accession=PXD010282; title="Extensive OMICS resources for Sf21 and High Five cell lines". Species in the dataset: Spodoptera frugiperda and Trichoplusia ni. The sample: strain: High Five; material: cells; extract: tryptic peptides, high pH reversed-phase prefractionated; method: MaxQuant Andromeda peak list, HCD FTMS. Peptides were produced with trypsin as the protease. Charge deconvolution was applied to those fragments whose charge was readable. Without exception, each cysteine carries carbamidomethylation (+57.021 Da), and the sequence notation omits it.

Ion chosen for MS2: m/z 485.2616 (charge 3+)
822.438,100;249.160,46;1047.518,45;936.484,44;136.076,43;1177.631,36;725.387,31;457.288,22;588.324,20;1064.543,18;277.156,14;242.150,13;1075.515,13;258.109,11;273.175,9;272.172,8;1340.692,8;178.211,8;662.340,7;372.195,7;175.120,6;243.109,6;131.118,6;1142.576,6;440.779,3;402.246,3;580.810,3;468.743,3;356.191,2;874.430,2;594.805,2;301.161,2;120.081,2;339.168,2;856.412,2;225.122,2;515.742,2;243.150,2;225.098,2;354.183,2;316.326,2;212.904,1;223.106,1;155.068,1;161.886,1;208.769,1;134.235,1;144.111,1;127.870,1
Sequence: LYLQNPHWNLR
P(correct): 99%
Elemental formula: C68H100N20O16 | Theoretical neutral mass: 1452.7626 Da | Error: +0.2 ppm | Cleavages seen: 9 of 10 | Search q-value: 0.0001
Explained peaks:
822.438,100 = y6;249.160,46 = a2;1047.518,45 = y8-NH3;936.484,44 = y7;136.076,43 = imm(Y);1177.631,36 = y9;725.387,31 = y5;457.288,22 = unassigned;588.324,20 = y4;1064.543,18 = y8;277.156,14 = b2;242.150,13 = internal LQ;1075.515,13 = unassigned;258.109,11 = unassigned;273.175,9 = unassigned;272.172,8 = unassigned;1340.692,8 = y10;178.211,8 = unassigned;662.340,7 = y10-NH3^2;372.195,7 = unassigned;175.120,6 = y1;243.109,6 = internal QN;131.118,6 = unassigned;1142.576,6 = unassigned;440.779,3 = unassigned;402.246,3 = y3;580.810,3 = unassigned;468.743,3 = y7^2;356.191,2 = internal LQN;874.430,2 = unassigned;594.805,2 = unassigned;301.161,2 = unassigned;120.081,2 = unassigned;339.168,2 = unassigned;856.412,2 = unassigned;225.122,2 = unassigned;515.742,2 = unassigned;243.150,2 = unassigned;225.098,2 = unassigned;354.183,2 = unassigned;316.326,2 = unassigned;212.904,1 = unassigned;223.106,1 = unassigned;155.068,1 = unassigned;161.886,1 = unassigned;208.769,1 = unassigned;134.235,1 = unassigned;144.111,1 = unassigned;127.870,1 = unassigned